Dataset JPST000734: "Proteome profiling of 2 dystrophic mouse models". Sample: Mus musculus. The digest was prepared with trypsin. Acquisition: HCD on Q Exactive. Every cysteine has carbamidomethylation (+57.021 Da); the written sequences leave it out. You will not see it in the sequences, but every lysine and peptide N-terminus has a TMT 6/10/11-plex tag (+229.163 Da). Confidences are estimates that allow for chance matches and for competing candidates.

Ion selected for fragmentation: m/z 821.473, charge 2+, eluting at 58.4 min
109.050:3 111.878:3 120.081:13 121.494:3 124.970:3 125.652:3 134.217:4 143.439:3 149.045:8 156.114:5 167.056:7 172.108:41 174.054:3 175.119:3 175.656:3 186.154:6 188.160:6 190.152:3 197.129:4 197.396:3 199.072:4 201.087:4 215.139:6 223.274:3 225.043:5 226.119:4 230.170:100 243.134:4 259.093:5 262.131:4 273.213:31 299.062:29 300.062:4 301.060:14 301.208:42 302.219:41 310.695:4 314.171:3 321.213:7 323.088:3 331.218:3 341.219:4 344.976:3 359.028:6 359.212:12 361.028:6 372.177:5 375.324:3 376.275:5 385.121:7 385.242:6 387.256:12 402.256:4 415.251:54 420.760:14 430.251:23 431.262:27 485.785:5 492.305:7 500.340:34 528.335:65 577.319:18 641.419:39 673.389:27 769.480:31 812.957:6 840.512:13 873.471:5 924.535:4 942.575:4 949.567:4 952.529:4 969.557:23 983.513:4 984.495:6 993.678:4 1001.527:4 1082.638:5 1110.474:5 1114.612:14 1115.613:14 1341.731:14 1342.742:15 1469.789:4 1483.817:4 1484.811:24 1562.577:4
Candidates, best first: {"ANLLQAEIEE[Methyl]LR": "moderate", "ANLLQAEIEELR[Methyl]": "very low"}
The peaks do not settle the modification site.
Ion assignments, assuming the first: 175.119 [y1]; 201.087 [AE internal]; 215.139 [EI-CO internal]; 230.170 [intact tag]; 243.134 [EI internal]; 273.213 [a1]; 301.208 [b1]; 314.171 [AEI internal]; 341.219 [NLL internal]; 372.177 [EIE internal]; 387.256 [a2]; 415.251 [b2]; 431.262 [y3]; 500.340 [a3]; 528.335 [b3]; 641.419 [b4]; 673.389 [y5]; 769.480 [b5]; 812.957 [parent-NH3++]; 840.512 [b6]; 873.471 [y7]; 952.529 [b7-NH3]; 969.557 [b7]; 983.513 [y8-H2O]; 984.495 [y8-NH3]; 1001.527 [y8]; 1082.638 [b8]; 1114.612 [y9]; 1115.613 [y9 isotope]; 1341.731 [y11]; 1342.742 [y11 isotope]